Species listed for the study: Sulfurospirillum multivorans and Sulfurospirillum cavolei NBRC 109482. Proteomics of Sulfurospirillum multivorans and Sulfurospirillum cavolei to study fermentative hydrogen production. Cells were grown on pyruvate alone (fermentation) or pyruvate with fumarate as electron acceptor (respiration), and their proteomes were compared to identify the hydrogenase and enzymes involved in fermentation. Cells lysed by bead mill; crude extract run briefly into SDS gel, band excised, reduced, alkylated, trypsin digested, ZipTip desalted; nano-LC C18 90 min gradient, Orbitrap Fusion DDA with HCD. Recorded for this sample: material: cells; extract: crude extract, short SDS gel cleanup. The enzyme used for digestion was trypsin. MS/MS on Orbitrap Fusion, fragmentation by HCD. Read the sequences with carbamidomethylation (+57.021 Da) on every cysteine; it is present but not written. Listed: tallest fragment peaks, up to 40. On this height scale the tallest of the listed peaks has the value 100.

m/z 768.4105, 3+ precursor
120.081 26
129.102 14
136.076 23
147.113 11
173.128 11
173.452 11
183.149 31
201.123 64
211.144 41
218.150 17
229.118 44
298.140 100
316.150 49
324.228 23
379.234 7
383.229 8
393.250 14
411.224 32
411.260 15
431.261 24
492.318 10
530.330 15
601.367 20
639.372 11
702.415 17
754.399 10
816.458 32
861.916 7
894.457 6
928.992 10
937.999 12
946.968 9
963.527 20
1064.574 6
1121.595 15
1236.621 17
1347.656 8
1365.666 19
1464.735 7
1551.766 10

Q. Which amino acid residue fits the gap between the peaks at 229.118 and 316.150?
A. A residue mass of 87.032, that of serine (S), matches the observed gap of 87.032.

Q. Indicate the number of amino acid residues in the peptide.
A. Residue count: 22.

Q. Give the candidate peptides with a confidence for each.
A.
1. DLSIPILSVEDGTFNTAVNVAK	confident, 99%

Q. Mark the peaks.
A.
imm(F): 120.081
y(1)-H2O: 129.102
y(1): 147.113
int. IP-CO: 183.149
a(2): 201.123
int. IP: 211.144
y(2): 218.150
b(2): 229.118
b(3)-H2O: 298.140
b(3): 316.150
int. IPI: 324.228
b(4)-H2O: 411.224
int. LSIP: 411.260
y(4): 431.261
y(5): 530.330
y(6): 601.367
b(6): 639.372
y(7): 702.415
y(8): 816.458
y(18)-H2O 2+: 928.992
y(18) 2+: 937.999
y(9): 963.527
y(10): 1064.574
y(11): 1121.595
y(12): 1236.621
y(13)-H2O: 1347.656
y(13): 1365.666
y(14): 1464.735
y(15): 1551.766

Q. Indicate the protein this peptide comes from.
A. Phosphate acetyltransferase (pta, A0AA86DY27, Sulfurospirillum multivorans), residues 307 to 328.